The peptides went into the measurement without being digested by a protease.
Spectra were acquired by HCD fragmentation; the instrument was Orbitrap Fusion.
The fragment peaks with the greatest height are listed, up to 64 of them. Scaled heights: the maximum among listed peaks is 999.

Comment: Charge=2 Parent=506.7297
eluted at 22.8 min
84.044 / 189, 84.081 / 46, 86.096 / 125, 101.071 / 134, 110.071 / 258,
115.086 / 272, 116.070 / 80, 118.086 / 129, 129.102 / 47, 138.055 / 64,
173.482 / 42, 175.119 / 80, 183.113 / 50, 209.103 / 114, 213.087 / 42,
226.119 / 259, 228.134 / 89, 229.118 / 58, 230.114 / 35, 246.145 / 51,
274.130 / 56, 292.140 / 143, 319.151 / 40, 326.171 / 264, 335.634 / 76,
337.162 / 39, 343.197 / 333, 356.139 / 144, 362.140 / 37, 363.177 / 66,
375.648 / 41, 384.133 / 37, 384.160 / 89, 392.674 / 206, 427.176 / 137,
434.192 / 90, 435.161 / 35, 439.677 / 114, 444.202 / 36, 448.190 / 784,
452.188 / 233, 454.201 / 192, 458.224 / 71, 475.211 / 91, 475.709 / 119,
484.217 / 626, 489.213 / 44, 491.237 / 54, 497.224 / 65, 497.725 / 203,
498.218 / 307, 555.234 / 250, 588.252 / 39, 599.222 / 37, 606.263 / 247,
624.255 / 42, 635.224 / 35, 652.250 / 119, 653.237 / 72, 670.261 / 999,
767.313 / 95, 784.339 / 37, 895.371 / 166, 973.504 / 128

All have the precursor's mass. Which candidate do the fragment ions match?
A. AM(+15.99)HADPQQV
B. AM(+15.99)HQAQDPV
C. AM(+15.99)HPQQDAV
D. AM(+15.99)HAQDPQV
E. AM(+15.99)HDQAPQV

The answer is D. Ion matches (b and y): 8 for A, 6 for B, 4 for C, 13 for D and 11 for E.

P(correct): 99%
What each peak is: 670.261 b6, 448.190 b8^2, 343.197 y3, 498.218 precursor-NH3^2, 326.171 y3-NH3, 226.119 internal-PQ, 110.071 Imm-H, 555.234 b5, 606.263 b6-CH4SO, 452.188 internal-HAQD, 497.725 precursor-H2O^2, 84.044 Imm-Q-NH3, 895.371 b8, 356.139 b3, 292.140 b3-CH4SO, 427.176 b4, 101.071 Imm-Q, 118.086 y1, 652.250 b6-H2O, 439.677 b8-NH3^2, 209.103 internal-HA, 767.313 b7, 384.160 b7^2, 228.134 y2-H2O, 335.634 b6^2, 653.237 b6-NH3, 458.224 y4, 363.177 b4-CH4SO, 229.118 y2-NH3, 491.237 b5-CH4SO, 246.145 y2, 213.087 internal-DP, 375.648 b7-NH3^2, 337.162 internal-HAQ